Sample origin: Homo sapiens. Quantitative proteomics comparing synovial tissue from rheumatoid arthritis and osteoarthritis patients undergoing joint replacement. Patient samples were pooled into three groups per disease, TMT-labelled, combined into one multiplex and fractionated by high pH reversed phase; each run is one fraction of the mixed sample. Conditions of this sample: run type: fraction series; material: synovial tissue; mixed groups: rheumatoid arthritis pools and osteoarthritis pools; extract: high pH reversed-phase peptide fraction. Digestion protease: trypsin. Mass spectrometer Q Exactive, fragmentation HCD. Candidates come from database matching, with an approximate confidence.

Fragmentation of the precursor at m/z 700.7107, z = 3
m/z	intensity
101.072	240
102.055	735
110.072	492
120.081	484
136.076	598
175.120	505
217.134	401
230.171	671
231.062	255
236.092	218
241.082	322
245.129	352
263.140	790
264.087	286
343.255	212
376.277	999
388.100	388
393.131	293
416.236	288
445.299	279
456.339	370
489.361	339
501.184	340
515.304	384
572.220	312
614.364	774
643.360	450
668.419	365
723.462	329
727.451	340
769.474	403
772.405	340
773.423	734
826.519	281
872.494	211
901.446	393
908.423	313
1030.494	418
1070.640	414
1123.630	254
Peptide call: [+229.1629]-GEVQEEEPFVLPLTQR
P(correct): 0.99
Mods: a TMT 6/10/11-plex tag on the N-terminus
Elemental formula: C91[13C]4H151N22[15N]O30
Mass error: +0.0 ppm
Matched intensity: 41%
Precursor neutral mass: 2099.110 Da
Fragment assignments: 101.072 -> imm(Q), 102.055 -> imm(E), 120.081 -> imm(F), 175.120 -> y(1), 230.171 -> whole tag, 416.236 -> b(2), 515.304 -> b(3), 614.364 -> y(5), 643.360 -> b(4), 727.451 -> y(6), 772.405 -> b(5), 826.519 -> y(7), 901.446 -> b(6), 1030.494 -> b(7), 1070.640 -> y(9)